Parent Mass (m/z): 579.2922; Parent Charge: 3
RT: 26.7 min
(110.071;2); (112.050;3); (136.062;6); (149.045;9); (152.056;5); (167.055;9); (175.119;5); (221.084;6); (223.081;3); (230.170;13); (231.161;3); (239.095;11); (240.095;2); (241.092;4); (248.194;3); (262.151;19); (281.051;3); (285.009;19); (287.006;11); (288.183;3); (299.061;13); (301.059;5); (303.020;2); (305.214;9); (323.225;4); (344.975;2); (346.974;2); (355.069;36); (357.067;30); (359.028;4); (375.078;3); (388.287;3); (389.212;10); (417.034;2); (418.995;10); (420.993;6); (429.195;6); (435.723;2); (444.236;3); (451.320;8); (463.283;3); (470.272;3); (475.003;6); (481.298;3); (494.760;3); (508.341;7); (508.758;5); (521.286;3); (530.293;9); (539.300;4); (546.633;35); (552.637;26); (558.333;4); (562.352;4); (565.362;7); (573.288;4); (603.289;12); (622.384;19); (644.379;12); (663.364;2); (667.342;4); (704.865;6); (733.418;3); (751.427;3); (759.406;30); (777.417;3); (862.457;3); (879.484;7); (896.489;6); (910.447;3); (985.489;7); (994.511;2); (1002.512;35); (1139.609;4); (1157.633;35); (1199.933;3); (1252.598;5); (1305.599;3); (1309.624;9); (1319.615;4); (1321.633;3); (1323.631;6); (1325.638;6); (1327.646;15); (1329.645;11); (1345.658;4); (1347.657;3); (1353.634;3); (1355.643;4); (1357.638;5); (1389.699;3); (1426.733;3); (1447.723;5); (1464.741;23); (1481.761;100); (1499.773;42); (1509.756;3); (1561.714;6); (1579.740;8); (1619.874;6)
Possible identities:
  (tmtpro)-RNS(ph)DQEGGGK(tmtpro)	confident
Modified residues: a TMTpro tag on the N-terminus, phosphorylation on S3 and a TMTpro tag on K10
Calculated mass: 1734.8547 Da
Intensity explained: 19%
From protein: Serine/arginine repetitive matrix protein 1 (Srrm1, Q52KI8)
Peptide ends: one end was not made by the enzyme
Matched peaks:
- prec-H3PO4³⁺, 546.633
- b4-H3PO4, 759.406
- y4, 622.384
- b3-H3PO4, 644.379
- tag ion, 305.214
- y1, 451.320
- y6, 879.484
- y3, 565.362
- y2, 508.341
- b4²⁺, 429.195
- b6-H3PO4²⁺, 508.758
- b2-NH3, 558.333
- prec-H2O³⁺, 573.288
- y6-NH3, 862.457
- b1²⁺, 231.161
- b2²⁺, 288.183
- y5, 751.427
- y5-H2O, 733.418
- b5-H3PO4²⁺, 444.236
- y7, 994.511

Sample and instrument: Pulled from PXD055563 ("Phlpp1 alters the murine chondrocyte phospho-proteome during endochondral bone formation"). The biological source of the sample is Mus musculus. Recorded for this sample: material: chondrocytes; extract: phosphopeptide enriched (Fe-NTA); fraction: 03. Peptides were generated by digestion with trypsin. Acquired on Orbitrap Fusion Lumos.